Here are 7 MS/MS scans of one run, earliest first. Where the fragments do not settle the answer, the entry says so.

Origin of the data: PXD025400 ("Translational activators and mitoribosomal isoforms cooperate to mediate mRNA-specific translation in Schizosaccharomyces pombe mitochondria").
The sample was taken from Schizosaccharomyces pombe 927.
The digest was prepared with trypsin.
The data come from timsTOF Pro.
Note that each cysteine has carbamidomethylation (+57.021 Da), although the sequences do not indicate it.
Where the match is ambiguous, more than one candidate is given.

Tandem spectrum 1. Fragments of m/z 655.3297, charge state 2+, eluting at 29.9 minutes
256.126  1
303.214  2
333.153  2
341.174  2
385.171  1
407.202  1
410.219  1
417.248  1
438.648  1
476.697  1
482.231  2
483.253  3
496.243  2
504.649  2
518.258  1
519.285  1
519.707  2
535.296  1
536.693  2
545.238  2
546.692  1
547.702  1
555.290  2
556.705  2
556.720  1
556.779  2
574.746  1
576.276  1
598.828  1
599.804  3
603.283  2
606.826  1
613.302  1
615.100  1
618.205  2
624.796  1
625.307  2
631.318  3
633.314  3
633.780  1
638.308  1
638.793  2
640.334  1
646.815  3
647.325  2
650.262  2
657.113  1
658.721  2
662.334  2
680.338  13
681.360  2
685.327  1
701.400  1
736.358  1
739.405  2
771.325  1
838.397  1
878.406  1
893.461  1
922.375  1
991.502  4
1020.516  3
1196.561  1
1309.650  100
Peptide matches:
1) ATETARPSSFSR | tentative, 60%
2) none of these | tentative, 40%
Identified fragments: 385.171 [b4-18] | 496.243 [y4] | 613.302 [b6-17] | 646.815 [parent-17^2] | 662.334 [y6-18] | 680.338 [y6] | 991.502 [y9-17] | 1309.650 [parent]

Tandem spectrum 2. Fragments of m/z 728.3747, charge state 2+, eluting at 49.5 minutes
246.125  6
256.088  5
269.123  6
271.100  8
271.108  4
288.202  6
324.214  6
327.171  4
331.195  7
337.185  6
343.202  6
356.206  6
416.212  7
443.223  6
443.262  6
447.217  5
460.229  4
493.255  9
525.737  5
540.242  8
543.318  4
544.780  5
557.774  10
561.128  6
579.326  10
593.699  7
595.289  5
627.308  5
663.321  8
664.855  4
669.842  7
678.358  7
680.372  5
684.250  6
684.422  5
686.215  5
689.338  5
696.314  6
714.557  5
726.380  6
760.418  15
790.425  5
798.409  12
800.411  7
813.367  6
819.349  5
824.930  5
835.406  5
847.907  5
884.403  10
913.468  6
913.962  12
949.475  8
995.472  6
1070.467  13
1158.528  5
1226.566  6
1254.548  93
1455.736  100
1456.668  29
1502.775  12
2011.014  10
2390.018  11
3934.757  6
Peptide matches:
1) KTESSYLDAISNK | good, 90%
Molecular formula: C62H102N16O24
Organism: Schizosaccharomyces pombe
Identified fragments: 331.195 [a3] | 443.262 [y4-18] | 696.314 [b6] | 760.418 [y7] | 995.472 [b9] | 1226.566 [y11] | 1455.736 [parent]
Probable second peptide in the scan: SLPSGEASESFSEK, charge 2, m/z 727.84; its peaks: 813.367 [y7] | 884.403 [y8] | 1070.467 [y10] | 1254.548 [y12]

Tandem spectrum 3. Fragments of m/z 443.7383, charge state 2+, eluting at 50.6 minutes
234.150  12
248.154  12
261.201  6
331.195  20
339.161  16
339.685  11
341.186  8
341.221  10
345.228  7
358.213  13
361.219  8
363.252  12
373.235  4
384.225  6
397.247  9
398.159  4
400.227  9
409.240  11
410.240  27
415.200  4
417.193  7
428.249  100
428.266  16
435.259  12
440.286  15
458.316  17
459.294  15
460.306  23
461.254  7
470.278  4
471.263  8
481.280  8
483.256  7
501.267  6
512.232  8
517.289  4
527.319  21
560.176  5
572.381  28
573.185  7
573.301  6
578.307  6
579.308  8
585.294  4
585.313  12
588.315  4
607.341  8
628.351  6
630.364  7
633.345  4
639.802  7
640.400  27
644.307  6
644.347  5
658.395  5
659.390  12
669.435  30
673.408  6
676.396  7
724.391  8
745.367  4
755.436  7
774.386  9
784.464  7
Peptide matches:
1) MDLVPPSK | firm, 99%
Molecular formula: C39H67N9O12S
Organism: Schizosaccharomyces pombe
Identified fragments: 331.195 [y3] | 410.240 [y4-18] | 428.249 [y4] | 527.319 [y5] | 640.400 [y6] | 755.436 [y7]

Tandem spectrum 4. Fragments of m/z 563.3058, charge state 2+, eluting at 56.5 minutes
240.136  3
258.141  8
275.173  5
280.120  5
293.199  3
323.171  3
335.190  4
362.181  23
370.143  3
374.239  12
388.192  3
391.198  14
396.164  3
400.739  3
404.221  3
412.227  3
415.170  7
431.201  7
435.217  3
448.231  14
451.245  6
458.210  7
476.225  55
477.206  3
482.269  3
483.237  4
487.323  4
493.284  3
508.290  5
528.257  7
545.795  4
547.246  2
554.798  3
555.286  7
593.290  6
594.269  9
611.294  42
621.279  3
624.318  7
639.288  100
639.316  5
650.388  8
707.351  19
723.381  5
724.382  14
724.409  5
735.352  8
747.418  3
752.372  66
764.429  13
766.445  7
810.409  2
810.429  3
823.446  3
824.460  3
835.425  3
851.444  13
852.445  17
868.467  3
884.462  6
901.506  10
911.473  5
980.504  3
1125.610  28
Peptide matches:
1) [Gln->pyro-Glu]-QLHNYLVQK | firm, 99%
Molecular formula: C52H80N14O14
Organism: Schizosaccharomyces pombe
Identified fragments: 258.141 [y2-17] | 275.173 [y2] | 362.181 [b3] | 374.239 [y3] | 391.198 [int. NYL] | 415.170 [int. HNY] | 448.231 [a4] | 451.245 [y7^2] | 458.210 [b4-18] | 476.225 [b4] | 487.323 [y4] | 528.257 [int. LHNY] | 554.798 [parent-17^2] | 611.294 [a5] | 621.279 [b5-18] | 639.288 [b5] | 650.388 [y5] | 724.382 [a6] | 735.352 [b6-17] | 752.372 [b6] | 764.429 [y6] | 823.446 [a7] | 851.444 [b7] | 884.462 [y7-17] | 1125.610 [parent]

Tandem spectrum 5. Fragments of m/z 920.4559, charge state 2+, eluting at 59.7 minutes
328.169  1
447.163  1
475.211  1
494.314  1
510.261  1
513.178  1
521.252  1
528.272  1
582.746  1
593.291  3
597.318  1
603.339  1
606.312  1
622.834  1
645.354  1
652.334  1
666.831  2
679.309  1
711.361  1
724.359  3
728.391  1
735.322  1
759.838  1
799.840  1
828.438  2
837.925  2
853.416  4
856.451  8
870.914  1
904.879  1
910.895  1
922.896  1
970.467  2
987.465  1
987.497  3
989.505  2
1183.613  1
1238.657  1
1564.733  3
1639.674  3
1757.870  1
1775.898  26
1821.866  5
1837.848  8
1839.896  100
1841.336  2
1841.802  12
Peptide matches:
1) ELRETVQMPVM[Oxidation]YAEK | good, 90%
Molecular formula: C79H130N20O26S2
Organism: Schizosaccharomyces pombe
Identified fragments: 510.261 [y4] | 528.272 [b4] | 593.291 [y5-64] | 711.361 [b6-17] | 728.391 [b6] | 853.416 [y7] | 856.451 [b7] | 970.467 [b8-17] | 987.497 [b8] | 1183.613 [b10] | 1564.733 [b13] | 1839.896 [parent]

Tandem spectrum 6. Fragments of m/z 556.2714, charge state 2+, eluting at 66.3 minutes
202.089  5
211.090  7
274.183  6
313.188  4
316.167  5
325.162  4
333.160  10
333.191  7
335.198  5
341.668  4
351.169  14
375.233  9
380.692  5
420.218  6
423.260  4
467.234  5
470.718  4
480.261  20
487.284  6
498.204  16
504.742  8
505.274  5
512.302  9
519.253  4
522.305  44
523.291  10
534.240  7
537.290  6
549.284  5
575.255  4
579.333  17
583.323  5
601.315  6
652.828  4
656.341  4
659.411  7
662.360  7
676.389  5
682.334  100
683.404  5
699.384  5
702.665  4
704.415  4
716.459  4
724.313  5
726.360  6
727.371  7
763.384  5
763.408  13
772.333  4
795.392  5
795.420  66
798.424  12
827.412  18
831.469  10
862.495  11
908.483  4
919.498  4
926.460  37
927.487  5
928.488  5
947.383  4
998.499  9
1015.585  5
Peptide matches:
1) NAMLCFTVR | firm, 99%
Molecular formula: C47H78N14O13S2
Organism: Schizosaccharomyces pombe
Identified fragments: 274.183 [y2] | 316.167 [int. AML] | 333.160 [y5-17^2] | 341.668 [y5^2] | 375.233 [y3] | 505.274 [y4-17] | 522.305 [y4] | 682.334 [y5] | 795.420 [y6] | 926.460 [y7]

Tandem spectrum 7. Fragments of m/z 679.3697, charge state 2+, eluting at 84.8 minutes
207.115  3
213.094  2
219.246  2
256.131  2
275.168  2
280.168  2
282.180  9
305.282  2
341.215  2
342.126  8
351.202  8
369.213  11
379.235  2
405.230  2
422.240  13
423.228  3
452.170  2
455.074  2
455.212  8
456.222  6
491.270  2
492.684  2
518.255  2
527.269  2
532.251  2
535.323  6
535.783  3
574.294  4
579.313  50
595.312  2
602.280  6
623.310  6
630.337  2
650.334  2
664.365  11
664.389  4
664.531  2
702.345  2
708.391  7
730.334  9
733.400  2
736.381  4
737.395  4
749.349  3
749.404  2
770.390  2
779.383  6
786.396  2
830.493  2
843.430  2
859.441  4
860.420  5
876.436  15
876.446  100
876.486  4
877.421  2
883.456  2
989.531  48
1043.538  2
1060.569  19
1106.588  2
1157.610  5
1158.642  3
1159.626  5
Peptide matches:
1) SLPALPDELFQK | firm, 99%
Molecular formula: C63H100N14O19
Organism: Schizosaccharomyces pombe
Identified fragments: 275.168 [y2] | 280.168 [b3-18] | 282.180 [int. LPA] | 341.215 [a4] | 351.202 [b4-18] | 369.213 [b4] | 379.235 [int. PALP] | 422.240 [y3] | 455.212 [int. LPDE] | 535.323 [y4] | 579.313 [y10^2] | 602.280 [int. PDELF] | 664.365 [y5] | 876.446 [y7] | 989.531 [y8] | 1043.538 [y9-17] | 1060.569 [y9] | 1157.610 [y10]